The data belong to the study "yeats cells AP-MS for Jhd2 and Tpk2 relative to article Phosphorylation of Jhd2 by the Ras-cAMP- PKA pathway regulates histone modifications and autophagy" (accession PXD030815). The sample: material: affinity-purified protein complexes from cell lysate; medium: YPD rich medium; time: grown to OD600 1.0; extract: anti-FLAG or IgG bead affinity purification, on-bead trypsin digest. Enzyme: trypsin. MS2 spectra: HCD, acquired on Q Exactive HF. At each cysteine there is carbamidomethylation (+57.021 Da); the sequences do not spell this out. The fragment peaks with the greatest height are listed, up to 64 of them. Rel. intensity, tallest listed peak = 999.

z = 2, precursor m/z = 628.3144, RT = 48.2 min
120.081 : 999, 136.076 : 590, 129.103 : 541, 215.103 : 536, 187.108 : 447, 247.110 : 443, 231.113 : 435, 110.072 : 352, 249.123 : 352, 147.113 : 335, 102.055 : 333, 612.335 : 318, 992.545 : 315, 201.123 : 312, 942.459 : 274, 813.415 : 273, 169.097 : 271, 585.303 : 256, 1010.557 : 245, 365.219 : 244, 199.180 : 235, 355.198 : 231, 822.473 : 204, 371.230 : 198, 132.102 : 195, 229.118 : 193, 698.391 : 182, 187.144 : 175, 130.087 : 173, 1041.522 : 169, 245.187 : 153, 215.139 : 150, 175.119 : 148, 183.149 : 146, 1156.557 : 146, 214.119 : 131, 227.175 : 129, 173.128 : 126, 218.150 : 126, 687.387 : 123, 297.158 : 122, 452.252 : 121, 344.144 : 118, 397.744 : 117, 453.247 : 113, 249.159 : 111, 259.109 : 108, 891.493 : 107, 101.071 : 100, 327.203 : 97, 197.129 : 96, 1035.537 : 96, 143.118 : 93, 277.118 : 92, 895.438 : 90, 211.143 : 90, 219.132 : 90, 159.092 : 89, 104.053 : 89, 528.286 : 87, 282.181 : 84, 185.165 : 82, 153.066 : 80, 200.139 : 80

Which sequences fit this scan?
{"VDVEDLGYFAK": "confident, 99%"}

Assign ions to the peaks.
[(102.055, "immonium E"), (120.081, "immonium F"), (129.103, "y1-H2O"), (130.087, "y1-NH3"), (136.076, "immonium Y"), (147.113, "y1"), (187.108, "a2"), (200.139, "y2-H2O"), (201.123, "y2-NH3"), (215.103, "b2"), (218.150, "y2"), (344.144, "int DVE"), (365.219, "y3"), (528.286, "y4"), (585.303, "y5"), (698.391, "y6"), (813.415, "y7"), (942.459, "y8"), (1041.522, "y9"), (1156.557, "y10")]

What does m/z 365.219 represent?
mz=365.219; ion=y3; description=the last 3 residues (FAK), charge 1+

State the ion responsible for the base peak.
The ion at m/z 120.081 is immonium F, corresponding to the immonium ion of phenylalanine.

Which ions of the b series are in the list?
b2.